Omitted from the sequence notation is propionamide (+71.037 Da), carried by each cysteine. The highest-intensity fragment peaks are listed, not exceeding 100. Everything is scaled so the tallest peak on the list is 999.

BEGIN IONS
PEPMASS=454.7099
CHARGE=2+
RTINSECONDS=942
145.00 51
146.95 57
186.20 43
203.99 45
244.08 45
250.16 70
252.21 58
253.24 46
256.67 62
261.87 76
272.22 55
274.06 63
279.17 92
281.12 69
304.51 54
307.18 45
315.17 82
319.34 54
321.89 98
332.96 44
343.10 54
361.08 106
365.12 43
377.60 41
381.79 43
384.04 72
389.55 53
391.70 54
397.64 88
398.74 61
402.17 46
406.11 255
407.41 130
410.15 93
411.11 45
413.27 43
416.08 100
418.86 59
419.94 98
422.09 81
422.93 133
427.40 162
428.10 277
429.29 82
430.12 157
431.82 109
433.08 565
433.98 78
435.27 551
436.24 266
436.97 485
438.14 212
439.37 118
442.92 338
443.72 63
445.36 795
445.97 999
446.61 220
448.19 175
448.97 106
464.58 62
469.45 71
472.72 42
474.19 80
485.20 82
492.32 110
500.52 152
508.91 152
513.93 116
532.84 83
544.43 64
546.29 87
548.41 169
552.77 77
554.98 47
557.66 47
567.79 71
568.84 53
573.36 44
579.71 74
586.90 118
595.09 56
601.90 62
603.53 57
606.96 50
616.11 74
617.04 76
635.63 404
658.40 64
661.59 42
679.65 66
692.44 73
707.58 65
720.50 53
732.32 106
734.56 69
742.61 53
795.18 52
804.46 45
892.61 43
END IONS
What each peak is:
435.27 → y3
548.41 → y4
635.63 → y5
145.00 → b2
274.06 → b3
361.08 → b4
474.19 → b5
804.46 → y7-NH3
445.97 → precursor-H2O++
Best hit: SGESIMER (confident, 99%)
Chemical formula: C35H61N11O15S
Calculated monoisotopic mass: 907.4069 Da
Error: -1.9 ppm
Share of listed intensity explained: 21%
Bond coverage: 4 of 7
Protein match: V-type ATP synthase alpha chain (atpA, A0A4P9C5I3)
Residues: 289-296
Order not fixed by the main ion series: S1-G2, M6-R8

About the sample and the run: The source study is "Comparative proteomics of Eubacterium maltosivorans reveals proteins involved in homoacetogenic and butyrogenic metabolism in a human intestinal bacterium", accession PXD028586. Biological source: Eubacterium maltosivorans. Protease used: trypsin. Instrument used: LTQ Orbitrap. Fragmentation used: CID. Fragments were measured at unit resolution, so match them within 0.5 m/z.